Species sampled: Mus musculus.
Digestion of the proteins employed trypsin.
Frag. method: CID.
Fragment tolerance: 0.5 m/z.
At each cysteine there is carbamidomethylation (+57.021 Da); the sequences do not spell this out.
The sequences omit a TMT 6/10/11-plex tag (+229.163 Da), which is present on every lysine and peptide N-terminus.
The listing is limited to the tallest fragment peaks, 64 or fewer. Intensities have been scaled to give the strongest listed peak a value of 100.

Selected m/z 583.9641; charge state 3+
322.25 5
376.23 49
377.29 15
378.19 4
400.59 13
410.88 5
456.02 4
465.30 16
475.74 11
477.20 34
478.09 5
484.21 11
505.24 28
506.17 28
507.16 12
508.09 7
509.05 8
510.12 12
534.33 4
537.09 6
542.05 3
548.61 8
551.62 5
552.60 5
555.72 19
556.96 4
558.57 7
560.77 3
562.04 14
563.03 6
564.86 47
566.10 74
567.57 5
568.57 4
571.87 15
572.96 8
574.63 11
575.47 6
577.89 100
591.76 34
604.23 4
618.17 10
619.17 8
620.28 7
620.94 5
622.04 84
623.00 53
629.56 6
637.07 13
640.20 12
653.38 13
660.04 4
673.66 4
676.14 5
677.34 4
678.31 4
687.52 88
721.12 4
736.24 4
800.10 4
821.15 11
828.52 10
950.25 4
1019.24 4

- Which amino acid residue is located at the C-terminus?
  Lysine (K).

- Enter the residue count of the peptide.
  A total of 10 residues.

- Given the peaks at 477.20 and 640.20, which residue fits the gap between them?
  The distance between the peaks is 163.00, which fits the residue mass of tyrosine (Y), 163.06.

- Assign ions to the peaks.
  376.23	y(1)
377.29	y(1) M+1
400.59	y(4)++
465.30	y(5)++
475.74	b(6)++
477.20	y(2)
478.09	y(2) M+1
555.72	b(7)++
577.89	p-H2O+++
622.04	y(8)++
637.07	b(3) or b(8)++
640.20	y(3)
687.52	b(9)++
821.15	b(5)
950.25	b(6)

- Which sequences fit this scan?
  1) YDEAIECYTK [very high, 99%]

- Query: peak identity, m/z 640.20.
  It is y(3) at m/z 640.20: the last 3 residues (YTK), charge 1+.

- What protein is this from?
  RNA polymerase II-associated protein 3 (Rpap3, Q9D706), residues 150 to 159.

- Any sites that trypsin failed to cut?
  No missed cleavages.

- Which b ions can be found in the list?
  b5, b6, b7 and b9.